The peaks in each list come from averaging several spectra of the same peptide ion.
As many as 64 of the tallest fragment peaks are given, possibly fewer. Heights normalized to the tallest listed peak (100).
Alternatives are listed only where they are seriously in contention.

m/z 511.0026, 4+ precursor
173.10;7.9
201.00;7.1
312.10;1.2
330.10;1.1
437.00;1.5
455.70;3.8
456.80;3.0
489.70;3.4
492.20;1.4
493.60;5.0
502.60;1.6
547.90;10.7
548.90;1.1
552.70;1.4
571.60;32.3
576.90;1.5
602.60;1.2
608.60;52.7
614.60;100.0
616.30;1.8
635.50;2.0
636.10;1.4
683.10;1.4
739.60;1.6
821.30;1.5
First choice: SLEAYLNQHLPGFGSDHR (confident, 99%)
Molecular formula: C90H133N27O28 | Monoisotopic mass: 2039.9813 Da | Explained intensity: 87% | Backbone bonds with an ion: 4 of 17 | From protein: Acyl-CoA dehydrogenase family member 11 (Acad11, B3DMA2) | Protein positions: 22-39 | Organism: Rattus norvegicus | Residues whose order the peaks leave open: S1-L2, Y5-L6, N7-R18
Interpreted peaks:
mz,ion
173.10,a2
201.00,b2
455.70,y12(3+)
547.90,y14(3+)
571.60,y15(3+)
608.60,y16-H2O(3+) or y16-NH3(3+)
614.60,y16(3+)

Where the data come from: Sample species: Rattus norvegicus. Precursors were fragmented using CID. Fragments were measured at unit resolution, so match them within 0.5 m/z.